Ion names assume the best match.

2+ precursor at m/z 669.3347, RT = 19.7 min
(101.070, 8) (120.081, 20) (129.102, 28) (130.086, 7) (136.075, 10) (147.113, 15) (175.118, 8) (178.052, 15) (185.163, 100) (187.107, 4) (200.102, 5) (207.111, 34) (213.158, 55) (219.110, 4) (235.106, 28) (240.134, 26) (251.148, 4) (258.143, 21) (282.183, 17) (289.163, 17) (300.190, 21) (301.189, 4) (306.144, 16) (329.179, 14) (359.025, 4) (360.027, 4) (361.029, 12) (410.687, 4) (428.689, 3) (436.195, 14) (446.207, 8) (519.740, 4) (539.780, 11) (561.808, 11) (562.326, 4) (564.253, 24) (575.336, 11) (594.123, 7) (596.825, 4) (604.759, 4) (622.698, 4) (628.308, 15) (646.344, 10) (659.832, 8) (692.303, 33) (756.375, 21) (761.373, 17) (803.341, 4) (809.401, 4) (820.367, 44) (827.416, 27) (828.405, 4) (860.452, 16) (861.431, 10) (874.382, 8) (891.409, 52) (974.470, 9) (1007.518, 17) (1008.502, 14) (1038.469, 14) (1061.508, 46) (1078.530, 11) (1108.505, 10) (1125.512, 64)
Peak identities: 101.070 (Q immonium) | 120.081 (F immonium) | 175.118 (y1) | 185.163 (a2) | 187.107 (internal-VS) | 200.102 (internal-AQ) | 207.111 (internal-SF-CO) | 213.158 (b2) | 219.110 (internal-FA) | 235.106 (internal-SF) | 282.183 (b3-H2O) | 289.163 (y3) | 300.190 (b3) | 306.144 (internal-SFA) | 410.687 (y7^2+) | 436.195 (y4) | 446.207 (y8^2+) | 519.740 (y9^2+) | 564.253 (y5) | 646.344 (b6) | 692.303 (y6) | 756.375 (y7-CH4SO) | 803.341 (y7-NH3) | 820.367 (y7) | 874.382 (y8-NH3) | 891.409 (y8) | 974.470 (y9-CH4SO) | 1038.469 (y9) | 1061.508 (y10-CH4SO) | 1125.512 (y10)
Peptide matches:
1. LVSFAQQQM[Oxidation]GGR - confident, 99%
Modified residues: oxidation on M9 | Molecular formula: C56H92N18O18S | Precursor error: -0.7 ppm | Backbone bonds with an ion: 9 of 11 | Protein match: Small, acid-soluble spore protein B (sspB, P04832) | Location: 54-65 | Measured neutral mass: 1336.655 Da | Order not fixed by the main ion series: L1-V2

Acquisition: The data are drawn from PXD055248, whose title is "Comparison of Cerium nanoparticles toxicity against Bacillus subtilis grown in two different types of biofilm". The sample derives from Bacillus subtilis. Cleavage enzyme: trypsin. MS used: Q Exactive.